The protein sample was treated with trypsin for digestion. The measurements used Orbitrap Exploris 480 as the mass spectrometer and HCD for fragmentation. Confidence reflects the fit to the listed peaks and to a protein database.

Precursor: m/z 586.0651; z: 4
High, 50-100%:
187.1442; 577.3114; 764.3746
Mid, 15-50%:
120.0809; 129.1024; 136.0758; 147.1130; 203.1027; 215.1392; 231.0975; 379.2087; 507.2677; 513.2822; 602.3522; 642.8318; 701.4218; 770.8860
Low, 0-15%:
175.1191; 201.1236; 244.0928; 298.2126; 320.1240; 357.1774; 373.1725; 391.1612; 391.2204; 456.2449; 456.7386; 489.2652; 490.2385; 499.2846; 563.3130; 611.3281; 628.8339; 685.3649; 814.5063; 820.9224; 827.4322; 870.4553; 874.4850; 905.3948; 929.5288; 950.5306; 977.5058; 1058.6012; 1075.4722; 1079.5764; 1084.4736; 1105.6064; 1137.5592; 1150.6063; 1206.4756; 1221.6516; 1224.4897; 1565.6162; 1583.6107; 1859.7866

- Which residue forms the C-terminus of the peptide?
  K = lysine.

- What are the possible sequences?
  RIPREEMLQMQDIVLNEVK
Est. probability: 99%

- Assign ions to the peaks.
  y1+ +K (147.11), y4+ +NEV (489.27), y5+ +L (602.35), y6+ +V (701.42), y7+ +I (814.51), y8+ +D (929.53), b4+++ (175.12), b6++ +EE (391.22), b7++ +M (456.74), b8++ +L (513.28), b9++ +Q (577.31), b10++ +M (642.83), b12++ +QD (764.37), b13++ +I (820.92), b14++ +V (870.46), y1-H2O+ (129.10), internal QDI (357.18), internal QDIV (456.24)

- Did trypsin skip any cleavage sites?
  Missed after R1 and R4; count 2.

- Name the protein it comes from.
  DNA polymerase beta (POLB, P06746), residues 149 to 167.